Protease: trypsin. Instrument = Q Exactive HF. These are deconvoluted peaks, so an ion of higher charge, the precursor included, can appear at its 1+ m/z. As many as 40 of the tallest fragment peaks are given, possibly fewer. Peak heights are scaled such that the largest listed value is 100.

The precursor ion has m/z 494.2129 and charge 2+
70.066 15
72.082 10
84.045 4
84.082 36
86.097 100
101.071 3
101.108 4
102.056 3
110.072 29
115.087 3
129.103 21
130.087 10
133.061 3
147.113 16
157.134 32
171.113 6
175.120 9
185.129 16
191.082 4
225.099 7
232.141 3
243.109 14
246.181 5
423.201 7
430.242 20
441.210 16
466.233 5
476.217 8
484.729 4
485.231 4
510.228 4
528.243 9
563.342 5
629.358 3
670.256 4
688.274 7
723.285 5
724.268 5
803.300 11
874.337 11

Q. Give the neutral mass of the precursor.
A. Neutral mass = 2 × (m/z − 1.00728) = 986.411 Da.

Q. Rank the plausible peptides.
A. LADC[+57.0215]SPTHS, 99%

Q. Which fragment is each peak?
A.
86.097 → imm L/I
157.134 → a2
110.072 → imm H
441.210 → y4
185.129 → b2
70.066 → imm P
243.109 → y2
874.337 → y8
803.300 → y7
528.243 → y5
423.201 → y4-H2O
225.099 → y2-H2O
688.274 → y6
670.256 → y6-H2O
510.228 → y5-H2O

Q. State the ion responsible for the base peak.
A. For m/z 86.097, the assignment is imm L/I: the immonium ion of leucine or isoleucine.

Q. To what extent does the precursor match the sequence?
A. Calculated m/z: 494.2136; error: -1.5 ppm.

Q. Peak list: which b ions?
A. b2.

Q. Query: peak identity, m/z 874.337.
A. The peak at m/z 874.337 comes from y8, that is, the last 8 residues (ADCSPTHS), charge 1+.